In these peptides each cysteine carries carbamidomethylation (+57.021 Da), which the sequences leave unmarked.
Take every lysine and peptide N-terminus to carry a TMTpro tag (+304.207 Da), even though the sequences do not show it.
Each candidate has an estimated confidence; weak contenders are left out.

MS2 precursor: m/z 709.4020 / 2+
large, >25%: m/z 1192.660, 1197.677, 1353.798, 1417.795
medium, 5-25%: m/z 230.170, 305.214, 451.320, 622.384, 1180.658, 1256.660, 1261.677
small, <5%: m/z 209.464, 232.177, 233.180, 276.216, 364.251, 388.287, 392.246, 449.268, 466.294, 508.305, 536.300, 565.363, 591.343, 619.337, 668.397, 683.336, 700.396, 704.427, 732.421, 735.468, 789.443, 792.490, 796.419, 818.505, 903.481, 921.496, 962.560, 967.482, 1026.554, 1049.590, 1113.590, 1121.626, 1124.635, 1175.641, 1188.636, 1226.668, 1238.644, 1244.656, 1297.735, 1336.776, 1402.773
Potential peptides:
#1 SGSM[Oxidation]IGNK (prob. 90%)
Mods: oxidation on M4 | Formula: C47[13C]14H106N12[15N]4O19S | Theoretical neutral mass: 1416.7892 Da | Precursor mass error: +0.2 ppm | Bonds covered: 7 of 7 | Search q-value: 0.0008 | Protein: Inter-alpha-trypsin inhibitor heavy chain H4 isoform X1 (LOC103060470, A0A9F5J9C9) | Residues: 277-284 | Organism: Python bivittatus | Observed mass: 1416.789 Da
Assigned peaks:
y1 +K: 451.320
y2 +N: 565.363
y3 +G: 622.384
y4 +I: 735.468
y7 +GSM[Oxidation]: 1026.554
b1 +S: 392.246
b2 +G: 449.268
b3 +S: 536.300
b4 +M[Oxidation]: 683.336
b5 +I: 796.419
b7 +GN: 967.482
y5-CH4SO: 818.505
y7-CH4SO: 962.560
b4-CH4SO: 619.337
b5-CH4SO: 732.421
b6-CH4SO: 789.443
b7-CH4SO: 903.481
a1: 364.251
a3: 508.305
p-H2O++: 700.396
p: 1417.795
intact tag: 305.214

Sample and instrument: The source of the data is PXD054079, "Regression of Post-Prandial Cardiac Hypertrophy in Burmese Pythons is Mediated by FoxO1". In terms of species, the sample is from Python bivittatus. Digested with trypsin. Mass spectrometer used: Q Exactive HF-X. Charge deconvolution was applied to those fragments whose charge was readable.